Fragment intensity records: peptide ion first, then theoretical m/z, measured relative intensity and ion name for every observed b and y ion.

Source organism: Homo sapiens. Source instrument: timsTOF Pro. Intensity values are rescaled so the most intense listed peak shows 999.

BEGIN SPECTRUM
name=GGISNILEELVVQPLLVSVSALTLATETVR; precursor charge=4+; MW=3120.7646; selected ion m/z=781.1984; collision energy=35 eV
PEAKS
  605.325 (999) y(5)
  1161.647 (972) y(11)
  581.327 (959) y(11)++
  676.362 (933) y(6)
  1026.547 (906) b(10)
  913.463 (413) b(9)
  1125.615 (266) b(11)
  890.494 (240) y(8)
END SPECTRUM

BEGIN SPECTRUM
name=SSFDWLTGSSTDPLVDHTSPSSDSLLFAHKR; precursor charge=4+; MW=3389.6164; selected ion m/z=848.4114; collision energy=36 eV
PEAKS
  679.365 (999) y(12)++
  437.167 (784) b(4)
  623.246 (667) b(5)
  322.140 (569) b(3)
  543.806 (538) y(9)++
  440.273 (506) y(3)
  658.378 (502) y(5)
  948.982 (479) y(17)++
  303.214 (475) y(2)
  773.405 (470) y(14)++
  1328.154 (430) y(25)++
  386.235 (412) y(6)++
  722.881 (412) y(13)++
  1205.604 (412) y(22)++
  923.418 (399) b(17)++
  894.399 (305) b(8)
  837.378 (291) b(7)
  771.462 (287) y(6)
  899.448 (278) y(16)++
  1111.564 (278) y(20)++
  1054.050 (269) y(19)++
  1384.696 (264) y(26)++
  736.330 (251) b(6)
  971.578 (246) y(8)
  1086.605 (215) y(9)
  511.310 (40) y(4)
END SPECTRUM

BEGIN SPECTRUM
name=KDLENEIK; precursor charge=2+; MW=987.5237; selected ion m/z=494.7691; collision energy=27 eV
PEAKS
  729.341 (999) b(6)
  600.299 (320) b(5)
  842.425 (288) b(7)
  260.197 (273) y(2)
  486.256 (186) b(4)
  357.213 (158) b(3)
  632.325 (146) y(5)
  389.239 (89) y(3)
  860.436 (79) y(7)
  745.409 (75) y(6)
  503.282 (15) y(4)
END SPECTRUM

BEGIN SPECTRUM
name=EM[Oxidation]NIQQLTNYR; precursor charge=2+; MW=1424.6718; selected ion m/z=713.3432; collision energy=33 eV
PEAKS
  794.416 (999) y(6)
  922.474 (836) y(7)
  338.182 (816) y(2)
  504.212 (734) b(4)
  277.085 (612) b(2)
  452.225 (571) y(3)
  553.273 (560) y(4)
  391.128 (474) b(3)
  666.357 (443) y(5)
  1149.601 (423) y(9)
  632.271 (387) b(5)
  760.329 (260) b(6)
  1035.558 (255) y(8)
  873.413 (189) b(7)
END SPECTRUM

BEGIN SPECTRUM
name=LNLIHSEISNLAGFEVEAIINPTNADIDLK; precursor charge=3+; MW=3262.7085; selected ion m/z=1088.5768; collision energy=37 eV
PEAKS
  1026.044 (999) b(19)++
  969.502 (863) b(18)++
  260.197 (722) y(2)
  986.515 (713) y(9)
  663.867 (630) y(12)++
  561.301 (524) b(10)++
  933.983 (514) b(17)++
  813.441 (480) y(15)++
  699.385 (475) y(13)++
  1502.767 (466) b(28)++
  920.520 (451) b(8)
  1100.558 (407) y(10)
  819.928 (398) b(15)++
  1295.679 (398) b(24)++
  1188.134 (388) b(22)++
  755.407 (364) b(14)++
  653.362 (359) b(12)++
  1082.586 (354) b(20)++
  678.393 (349) b(6)
  488.308 (335) y(4)
  603.335 (335) y(5)
  877.962 (296) y(16)++
  1007.552 (291) b(9)
  674.372 (228) y(6)
  1326.726 (223) y(12)
  1139.608 (213) b(21)++
  375.224 (179) y(3)
  889.463 (145) y(8)
  1213.642 (107) y(11)
END SPECTRUM

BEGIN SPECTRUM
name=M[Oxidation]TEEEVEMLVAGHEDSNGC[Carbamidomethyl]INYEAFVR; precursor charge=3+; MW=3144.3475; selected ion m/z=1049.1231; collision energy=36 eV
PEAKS
  934.405 (999) y(16)++
  1019.458 (862) y(18)++
  959.396 (762) b(17)++
  1067.922 (712) b(19)++
  1076.000 (712) y(19)++
  1206.041 (611) y(21)++
  969.924 (604) y(17)++
  1320.097 (604) y(23)++
  636.218 (554) b(5)
  735.287 (359) b(6)
  784.399 (345) y(6)
  1011.526 (323) y(8)
  1449.139 (309) y(25)++
  1171.556 (302) y(9)
  1108.454 (86) b(9)
END SPECTRUM